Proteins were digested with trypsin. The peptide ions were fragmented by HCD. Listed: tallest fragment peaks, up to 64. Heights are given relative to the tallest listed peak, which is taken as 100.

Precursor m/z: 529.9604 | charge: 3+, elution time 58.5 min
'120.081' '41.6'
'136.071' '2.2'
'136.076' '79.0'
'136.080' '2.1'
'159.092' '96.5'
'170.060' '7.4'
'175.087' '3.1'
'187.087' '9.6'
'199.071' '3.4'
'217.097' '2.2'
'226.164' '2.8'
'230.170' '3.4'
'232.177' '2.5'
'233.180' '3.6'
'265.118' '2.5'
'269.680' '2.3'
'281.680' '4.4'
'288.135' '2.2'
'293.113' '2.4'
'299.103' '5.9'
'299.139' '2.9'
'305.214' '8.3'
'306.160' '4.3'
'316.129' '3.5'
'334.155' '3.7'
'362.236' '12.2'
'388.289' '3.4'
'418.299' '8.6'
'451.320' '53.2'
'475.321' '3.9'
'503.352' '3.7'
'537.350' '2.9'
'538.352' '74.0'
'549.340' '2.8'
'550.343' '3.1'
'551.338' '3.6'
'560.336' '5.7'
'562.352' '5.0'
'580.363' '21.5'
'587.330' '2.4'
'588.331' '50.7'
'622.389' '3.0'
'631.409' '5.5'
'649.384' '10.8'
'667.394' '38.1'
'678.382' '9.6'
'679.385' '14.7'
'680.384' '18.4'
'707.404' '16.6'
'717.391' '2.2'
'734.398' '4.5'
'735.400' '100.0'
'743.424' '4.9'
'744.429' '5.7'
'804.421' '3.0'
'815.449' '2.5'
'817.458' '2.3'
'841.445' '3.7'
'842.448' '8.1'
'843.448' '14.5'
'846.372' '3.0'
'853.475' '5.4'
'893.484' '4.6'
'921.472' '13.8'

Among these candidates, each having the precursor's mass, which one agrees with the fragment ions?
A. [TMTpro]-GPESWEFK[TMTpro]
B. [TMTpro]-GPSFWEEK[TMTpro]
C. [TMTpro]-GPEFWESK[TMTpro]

Candidate C. The counts of b and y ions that match are 4 for A, 4 for B and 10 for C.

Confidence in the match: secure
Ions assigned:
m/z 735.40: b4
m/z 159.09: W immonium
m/z 538.35: y2
m/z 451.32: y1
m/z 588.33: b3
m/z 120.08: F immonium
m/z 667.39: y3
m/z 707.40: a4
m/z 921.47: b5
m/z 362.24: b1
m/z 649.38: y3-H2O
m/z 305.21: cleaved tag
m/z 560.34: a3
m/z 853.48: y4
m/z 893.48: a5
m/z 306.16: int. FW-CO
m/z 334.16: int. FW
m/z 316.13: int. WE
m/z 226.16: y1^2
m/z 269.68: y2^2
m/z 717.39: b4-H2O
m/z 288.14: int. WE-CO